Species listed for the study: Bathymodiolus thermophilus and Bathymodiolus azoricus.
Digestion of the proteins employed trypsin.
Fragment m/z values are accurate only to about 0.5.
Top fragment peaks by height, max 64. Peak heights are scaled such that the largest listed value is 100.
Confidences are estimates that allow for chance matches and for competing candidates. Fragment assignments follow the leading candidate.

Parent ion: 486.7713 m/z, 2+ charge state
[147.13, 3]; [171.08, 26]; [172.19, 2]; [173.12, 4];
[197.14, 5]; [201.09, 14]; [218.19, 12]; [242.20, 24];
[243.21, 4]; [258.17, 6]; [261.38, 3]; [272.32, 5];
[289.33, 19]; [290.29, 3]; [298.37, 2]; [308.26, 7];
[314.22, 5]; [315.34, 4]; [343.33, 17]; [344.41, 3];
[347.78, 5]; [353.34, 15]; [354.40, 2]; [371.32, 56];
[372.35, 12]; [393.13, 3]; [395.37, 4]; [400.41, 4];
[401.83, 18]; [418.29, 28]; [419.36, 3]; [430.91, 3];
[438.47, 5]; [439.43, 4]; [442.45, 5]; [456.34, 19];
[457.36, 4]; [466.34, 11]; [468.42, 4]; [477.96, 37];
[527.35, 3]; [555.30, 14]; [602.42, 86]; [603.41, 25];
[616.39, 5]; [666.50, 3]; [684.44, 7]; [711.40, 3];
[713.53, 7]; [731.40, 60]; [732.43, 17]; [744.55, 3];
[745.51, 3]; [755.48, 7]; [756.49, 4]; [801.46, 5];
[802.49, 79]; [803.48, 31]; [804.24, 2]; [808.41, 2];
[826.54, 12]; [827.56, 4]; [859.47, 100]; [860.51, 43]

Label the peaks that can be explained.
ion	m/z
y1	147.13
y2	218.19
y3	289.33
y4	418.29
y6	602.42
y7	731.40
y8	802.49
y8++	401.83
y9	859.47
b2	171.08
b3	242.20
b4	371.32
b6	555.30
b7	684.44
b8	755.48
b9	826.54
y2-NH3	201.09
y7-H2O	713.53
b4-H2O	353.34
b5-H2O	466.34
b7-H2O	666.50
b9-H2O	808.41
a4	343.33
a5	456.34
a6	527.35
prec-H2O++	477.96
b4-H2O isotope	354.40
b4 isotope	372.35
y4 isotope	419.36
y6 isotope	603.41
y7 isotope	732.43
b8 isotope	756.49
y8 isotope	803.48
b9 isotope	827.56
y9 isotope	860.51

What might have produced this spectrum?
* IGAEIAEAAK | 0.99

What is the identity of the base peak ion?
m/z: 859.47 | Ion: y9 | Description: the last 9 residues (GAEIAEAAK), charge 1+